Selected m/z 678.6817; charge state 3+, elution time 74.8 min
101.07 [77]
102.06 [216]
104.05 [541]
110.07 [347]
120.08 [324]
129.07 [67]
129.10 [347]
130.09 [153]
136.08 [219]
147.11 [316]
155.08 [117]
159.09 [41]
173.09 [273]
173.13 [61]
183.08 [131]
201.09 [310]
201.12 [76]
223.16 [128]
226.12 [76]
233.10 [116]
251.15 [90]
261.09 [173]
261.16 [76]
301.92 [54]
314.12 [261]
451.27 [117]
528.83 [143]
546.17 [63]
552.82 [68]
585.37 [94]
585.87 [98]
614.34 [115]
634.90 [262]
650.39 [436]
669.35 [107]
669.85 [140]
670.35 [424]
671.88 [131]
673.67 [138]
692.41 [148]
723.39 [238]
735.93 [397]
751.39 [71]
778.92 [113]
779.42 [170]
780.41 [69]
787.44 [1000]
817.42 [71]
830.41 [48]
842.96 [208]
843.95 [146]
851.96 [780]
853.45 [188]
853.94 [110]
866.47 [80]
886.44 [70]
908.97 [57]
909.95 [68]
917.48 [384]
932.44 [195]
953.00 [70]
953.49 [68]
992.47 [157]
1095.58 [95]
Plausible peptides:
1) EAMECSDVIWQRGLLRK, secure
Mods: none | Chemical formula: C87H144N26O26S2 | Calculated mass: 2033.0187 Da | Bonds covered: 10 of 16 | Neutral mass: 2033.023 Da
Peak annotations: 101.07 [Q immonium]; 102.06 [a1]; 104.05 [M immonium]; 129.10 [y1-H2O]; 130.09 [y1-NH3]; 147.11 [y1]; 159.09 [W immonium]; 173.09 [a2]; 183.08 [b2-H2O]; 201.09 [b2]; 233.10 [int. ME-CO]; 261.09 [int. ME]; 314.12 [b3-H2O]; 528.83 [y8++]; 546.17 [b5-H2O]; 585.37 [y9++]; 585.87 [y9++ M+1]; 634.90 [y10++]; 692.41 [y11++]; 735.93 [y12++]; 778.92 [y13-NH3++]; 779.42 [y13-NH3++ M+1]; 787.44 [y13++]; 842.96 [y14-H2O++]; 851.96 [y14++]; 908.97 [y15-NH3++]; 917.48 [y15++]; 953.00 [y16++]

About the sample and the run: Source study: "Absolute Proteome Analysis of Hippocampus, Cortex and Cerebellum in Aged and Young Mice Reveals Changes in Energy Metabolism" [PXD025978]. The biological material was derived from Mus musculus. Sample details: strain: C57BL/10J; extract: SDS lysate, MED FASP LysC and trypsin digest. Proteins were subjected to digestion with trypsin. Spectra were recorded on Q Exactive HF using HCD fragmentation.